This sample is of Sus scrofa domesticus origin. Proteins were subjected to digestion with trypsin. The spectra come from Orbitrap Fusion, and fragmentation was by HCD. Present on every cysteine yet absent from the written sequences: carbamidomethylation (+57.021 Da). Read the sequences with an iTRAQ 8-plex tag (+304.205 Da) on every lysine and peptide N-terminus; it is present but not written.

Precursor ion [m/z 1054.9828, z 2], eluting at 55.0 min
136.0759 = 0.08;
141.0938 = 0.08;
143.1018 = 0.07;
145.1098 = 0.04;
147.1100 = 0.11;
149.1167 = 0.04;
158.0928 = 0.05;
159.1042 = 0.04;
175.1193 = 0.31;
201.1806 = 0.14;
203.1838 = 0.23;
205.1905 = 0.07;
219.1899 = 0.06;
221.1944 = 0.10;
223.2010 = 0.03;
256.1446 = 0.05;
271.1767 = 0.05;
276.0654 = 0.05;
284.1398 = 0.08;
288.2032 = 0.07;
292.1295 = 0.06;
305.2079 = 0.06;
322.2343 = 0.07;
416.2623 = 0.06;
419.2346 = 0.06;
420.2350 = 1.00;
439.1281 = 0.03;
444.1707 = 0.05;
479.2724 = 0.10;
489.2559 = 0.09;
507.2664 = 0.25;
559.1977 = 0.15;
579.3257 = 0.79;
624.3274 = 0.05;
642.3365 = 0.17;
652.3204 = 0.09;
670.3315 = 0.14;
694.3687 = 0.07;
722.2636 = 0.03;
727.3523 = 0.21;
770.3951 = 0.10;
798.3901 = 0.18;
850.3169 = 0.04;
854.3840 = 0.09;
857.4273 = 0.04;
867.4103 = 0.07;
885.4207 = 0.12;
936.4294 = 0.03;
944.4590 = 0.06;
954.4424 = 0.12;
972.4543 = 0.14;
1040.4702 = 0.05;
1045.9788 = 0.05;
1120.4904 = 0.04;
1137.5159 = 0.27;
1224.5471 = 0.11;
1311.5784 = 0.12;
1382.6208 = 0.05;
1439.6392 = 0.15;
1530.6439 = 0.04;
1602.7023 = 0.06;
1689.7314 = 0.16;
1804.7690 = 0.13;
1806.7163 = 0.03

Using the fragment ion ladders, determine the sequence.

For precursor m/z 1054.9828 and charge 2+: neutral mass 2107.951 Da.

Here is the y series, read from the C-terminus and starting from water plus a proton (19.018):
y1 175.1193: +156.1015 = R
y2 288.2032: +113.0839 = L/I
y3 416.2623: +128.0591 = Q
y4 579.3257: +163.0634 = Y
y6 854.3840: +275.0583 = a gap, perhaps C(+57.02) + D
y7 1040.4702: +186.0862 = W
y8 1137.5159: +97.0457 = P
y9 1224.5471: +87.0312 = S
y10 1311.5784: +87.0313 = S
y11 1382.6208: +71.0424 = A
y12 1439.6392: +57.0184 = G
y13 1602.7023: +163.0631 = Y
y14 1689.7314: +87.0291 = S
From the last y ion to the whole peptide (MH+): 419.23 = D with the terminal +304.21

Reading the b ions from the N-terminus, with a proton (1.007) as the start:
b1 420.2350: +419.2277 = D with the terminal +304.21
b2 507.2664: +87.0314 = S
b3 670.3315: +163.0651 = Y
b4 727.3523: +57.0208 = G
b5 798.3901: +71.0378 = A
b6 885.4207: +87.0306 = S
b7 972.4543: +87.0336 = S
b 1530.6439: +558.1896 = an unassigned stretch

Together the steps give DSYGASSPW[gap 275.0583]YQLR, with each open stretch written as its mass. L = Leu or Ile.

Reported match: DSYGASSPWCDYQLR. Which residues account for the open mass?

C[Carbamidomethyl]D accounts for the 275.0583 gap (calc. 275.058).
Peptide mass: 2107.958 Da (calculated).

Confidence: secure
Ions assigned:
136.0759 → immonium Y
158.0928 → y(1)-NH3
175.1193 → y(1)
256.1446 → internal PW-CO
271.1767 → y(2)-NH3
276.0654 → internal CD
284.1398 → internal PW
288.2032 → y(2)
292.1295 → internal YQ
416.2623 → y(3)
420.2350 → b(1)
439.1281 → internal CDY
444.1707 → internal PWC
479.2724 → a(2)
489.2559 → b(2)-H2O
507.2664 → b(2)
559.1977 → internal PWCD
579.3257 → y(4)
642.3365 → a(3)
652.3204 → b(3)-H2O
670.3315 → b(3)
722.2636 → internal PWCDY
727.3523 → b(4)
770.3951 → a(5)
798.3901 → b(5)
850.3169 → internal PWCDYQ
854.3840 → y(6)
857.4273 → a(6)
867.4103 → b(6)-H2O
885.4207 → b(6)
944.4590 → a(7)
954.4424 → b(7)-H2O
972.4543 → b(7)
1040.4702 → y(7)
1045.9788 → parent-H2O++
1120.4904 → y(8)-NH3
1137.5159 → y(8)
1224.5471 → y(9)
1311.5784 → y(10)
1382.6208 → y(11)
1439.6392 → y(12)
1530.6439 → b(11)
1602.7023 → y(13)
1689.7314 → y(14)